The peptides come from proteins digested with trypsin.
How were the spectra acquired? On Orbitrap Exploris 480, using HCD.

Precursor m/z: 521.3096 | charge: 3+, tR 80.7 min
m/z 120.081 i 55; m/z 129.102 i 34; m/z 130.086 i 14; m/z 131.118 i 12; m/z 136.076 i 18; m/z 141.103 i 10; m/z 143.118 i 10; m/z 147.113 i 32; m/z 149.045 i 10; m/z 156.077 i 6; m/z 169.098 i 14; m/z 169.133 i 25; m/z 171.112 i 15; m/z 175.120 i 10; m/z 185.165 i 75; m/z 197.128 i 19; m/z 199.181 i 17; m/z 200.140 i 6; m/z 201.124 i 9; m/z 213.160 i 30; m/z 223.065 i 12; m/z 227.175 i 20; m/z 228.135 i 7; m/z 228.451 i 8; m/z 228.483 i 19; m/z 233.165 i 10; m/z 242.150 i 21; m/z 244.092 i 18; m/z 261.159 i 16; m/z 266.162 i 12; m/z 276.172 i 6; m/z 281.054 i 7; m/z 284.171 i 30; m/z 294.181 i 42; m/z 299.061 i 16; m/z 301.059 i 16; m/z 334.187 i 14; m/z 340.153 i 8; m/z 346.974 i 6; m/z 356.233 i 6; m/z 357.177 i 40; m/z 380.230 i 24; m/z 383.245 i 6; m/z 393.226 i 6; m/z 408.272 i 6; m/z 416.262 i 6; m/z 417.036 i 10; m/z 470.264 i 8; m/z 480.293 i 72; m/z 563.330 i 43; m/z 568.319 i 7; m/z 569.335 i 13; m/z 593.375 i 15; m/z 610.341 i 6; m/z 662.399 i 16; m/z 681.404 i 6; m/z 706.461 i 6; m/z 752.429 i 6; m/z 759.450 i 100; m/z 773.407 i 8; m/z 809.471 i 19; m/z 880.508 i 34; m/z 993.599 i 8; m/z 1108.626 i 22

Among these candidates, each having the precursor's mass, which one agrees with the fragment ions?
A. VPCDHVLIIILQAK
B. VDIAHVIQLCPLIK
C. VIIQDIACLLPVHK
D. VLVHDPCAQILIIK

VIIQDIACLLPVHK, labeled C. The number of matched b and y ions is 2 for A, 1 for B, 12 for C and 2 for D.

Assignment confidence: 0.99
Peaks accounted for: 129.102 y1-H2O; 130.086 y1-NH3; 147.113 y1; 185.165 a2; 213.160 b2; 266.162 y2-H2O; 284.171 y2; 334.187 internal PVH; 357.177 internal IQD; 383.245 y3; 470.264 internal IIQD; 480.293 y4; 569.335 b5; 593.375 y5; 610.341 y11-NH3^2; 706.461 y6; 809.471 y7; 880.508 y8; 993.599 y9; 1108.626 y10